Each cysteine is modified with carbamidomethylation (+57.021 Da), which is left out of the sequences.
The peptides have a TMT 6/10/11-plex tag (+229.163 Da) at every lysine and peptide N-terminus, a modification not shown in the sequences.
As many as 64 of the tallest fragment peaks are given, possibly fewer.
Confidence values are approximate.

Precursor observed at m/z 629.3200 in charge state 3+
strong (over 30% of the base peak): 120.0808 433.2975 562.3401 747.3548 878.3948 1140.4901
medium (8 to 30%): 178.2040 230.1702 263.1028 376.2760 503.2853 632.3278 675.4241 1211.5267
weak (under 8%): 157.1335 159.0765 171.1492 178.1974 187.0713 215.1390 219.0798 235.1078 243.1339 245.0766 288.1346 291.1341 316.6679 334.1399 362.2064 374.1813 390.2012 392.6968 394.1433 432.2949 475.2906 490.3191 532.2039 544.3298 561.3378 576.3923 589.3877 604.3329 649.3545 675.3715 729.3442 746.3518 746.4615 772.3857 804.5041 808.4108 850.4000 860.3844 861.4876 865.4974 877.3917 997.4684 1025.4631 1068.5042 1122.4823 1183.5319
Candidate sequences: {"CLEDMFDALEGK": "very strong, 99%"}
Modified residues: only the fixed ones
Theoretical neutral mass: 1884.9367 Da
Precursor mass error: +0.8 ppm
Intensity explained: 91%
Backbone bonds with an ion: 11 of 11
Source protein: Carnitine O-palmitoyltransferase 2, mitochondrial (Cpt2, P52825)
Location: 643-654
Species: Mus musculus
Observed mass: 1884.938 Da
Annotated peaks:
120.0808: immonium F
159.0765: internal DA-CO
187.0713: internal DA
215.1390: internal LE-CO
230.1702: whole tag
235.1078: internal FD-CO
243.1339: internal LE
245.0766: internal ED
263.1028: internal FD
334.1399: internal FDA
362.2064: a1
376.2760: y1
390.2012: b1
394.1433: internal DMF
433.2975: y2
475.2906: a2
503.2853: b2
544.3298: y3-H2O
562.3401: y3
604.3329: a3
632.3278: b3
675.4241: y4
729.3442: b4-H2O
746.4615: y5
747.3548: b4
850.4000: a5
860.3844: b5-H2O
861.4876: y6
878.3948: b5
997.4684: a6
1025.4631: b6
1122.4823: b7-H2O
1140.4901: b7
1183.5319: a8
1211.5267: b8

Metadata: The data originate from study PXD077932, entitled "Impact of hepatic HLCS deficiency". Sample: Mus musculus. Sample conditions: run type: fraction series; material: liver; genotype: Hlcs floxed; time: 24 h fasted; tmt mix: eGFP-injected control and iCre-injected Hlcs liver knockout; fraction: 4. Cleaved with trypsin. Note that the data were acquired on Orbitrap Fusion Lumos with HCD fragmentation.